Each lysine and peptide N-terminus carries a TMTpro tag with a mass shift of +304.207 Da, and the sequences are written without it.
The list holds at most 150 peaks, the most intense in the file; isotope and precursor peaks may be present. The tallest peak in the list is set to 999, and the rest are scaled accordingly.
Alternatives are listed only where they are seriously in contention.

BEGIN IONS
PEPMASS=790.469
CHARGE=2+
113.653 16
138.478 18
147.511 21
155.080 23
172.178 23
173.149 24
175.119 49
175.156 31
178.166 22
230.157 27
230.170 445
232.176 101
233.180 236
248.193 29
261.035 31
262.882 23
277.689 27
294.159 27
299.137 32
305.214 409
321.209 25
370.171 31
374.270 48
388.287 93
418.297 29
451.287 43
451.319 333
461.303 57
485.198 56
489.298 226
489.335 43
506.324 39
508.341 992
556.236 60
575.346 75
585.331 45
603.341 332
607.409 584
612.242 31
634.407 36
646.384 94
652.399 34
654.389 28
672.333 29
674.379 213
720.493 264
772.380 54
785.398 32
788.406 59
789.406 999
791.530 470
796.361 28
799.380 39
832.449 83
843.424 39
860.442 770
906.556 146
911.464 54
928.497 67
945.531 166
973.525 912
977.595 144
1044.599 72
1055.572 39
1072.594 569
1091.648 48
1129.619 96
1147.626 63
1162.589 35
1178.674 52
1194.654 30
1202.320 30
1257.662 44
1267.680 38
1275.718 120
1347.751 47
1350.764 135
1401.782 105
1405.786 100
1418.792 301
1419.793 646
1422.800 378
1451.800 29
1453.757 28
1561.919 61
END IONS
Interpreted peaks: 305.21 [whole tag], 374.27 [a1], 451.32 [y1], 461.30 [a2], 489.30 [b2], 508.34 [y2], 575.35 [a3], 585.33 [b3-H2O], 603.34 [b3], 607.41 [y3], 646.38 [a4], 674.38 [b4], 720.49 [y4], 772.38 [b5-NH3], 832.45 [a6], 860.44 [b6], 906.56 [y6], 945.53 [a7], 973.53 [b7], 977.60 [y7], 1044.60 [a8], 1055.57 [b8-NH3], 1072.59 [b8], 1129.62 [b9], 1178.67 [y9]
Likeliest peptide: PSNADALVGK
Posterior probability: 99%
Mods: only the fixed ones
Intensity explained: 54%
Cleavages seen: 8 of 9
From protein: Complement C3 (C3, P01027)
Species: Mus musculus
Measured neutral mass: 1578.923 Da

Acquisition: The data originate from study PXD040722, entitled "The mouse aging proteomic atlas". The sample originates from Mus musculus. The sample: strain: C57BL/6J; genotype: wild type; mixed in run: ages 6, 15, 24 and 30 months. Proteolysis was carried out with trypsin. Source instrument: Orbitrap Fusion Lumos.